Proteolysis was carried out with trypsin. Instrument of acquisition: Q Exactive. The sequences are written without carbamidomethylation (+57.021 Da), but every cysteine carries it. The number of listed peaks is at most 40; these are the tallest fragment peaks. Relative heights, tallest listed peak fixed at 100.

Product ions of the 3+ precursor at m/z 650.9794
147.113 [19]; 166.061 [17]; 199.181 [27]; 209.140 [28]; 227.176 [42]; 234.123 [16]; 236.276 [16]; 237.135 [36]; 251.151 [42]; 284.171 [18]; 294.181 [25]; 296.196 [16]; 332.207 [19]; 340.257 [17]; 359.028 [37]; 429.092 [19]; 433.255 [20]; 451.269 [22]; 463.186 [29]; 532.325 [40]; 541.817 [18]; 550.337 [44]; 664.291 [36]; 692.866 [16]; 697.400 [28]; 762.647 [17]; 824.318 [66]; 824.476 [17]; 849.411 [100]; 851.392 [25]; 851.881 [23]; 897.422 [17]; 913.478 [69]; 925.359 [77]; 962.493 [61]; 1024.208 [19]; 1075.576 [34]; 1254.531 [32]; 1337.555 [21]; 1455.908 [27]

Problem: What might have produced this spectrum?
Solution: HVITVFTDITCGYCHK (0.99)

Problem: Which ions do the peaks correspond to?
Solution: 147.113 [y1+] | 209.140 [a2+] | 237.135 [b2+] | 284.171 [y2+] | 332.207 [b3-H2O+] | 433.255 [b4-H2O+] | 451.269 [b4+] | 463.186 [y7++] | 532.325 [b5-H2O+] | 550.337 [b5+] | 664.291 [y5+] | 697.400 [b6+] | 824.318 [y6+] | 913.478 [b8+] | 925.359 [y7+] | 1254.531 [y10+]

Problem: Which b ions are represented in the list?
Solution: b2, b4, b5, b6 and b8.

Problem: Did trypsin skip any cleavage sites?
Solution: No, none.

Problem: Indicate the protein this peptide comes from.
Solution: Thiol:disulfide interchange protein DsbC (dsbC, P55890, Salmonella typhimurium), residues 109 to 124; the same sequence is also encoded elsewhere (other genes: 5).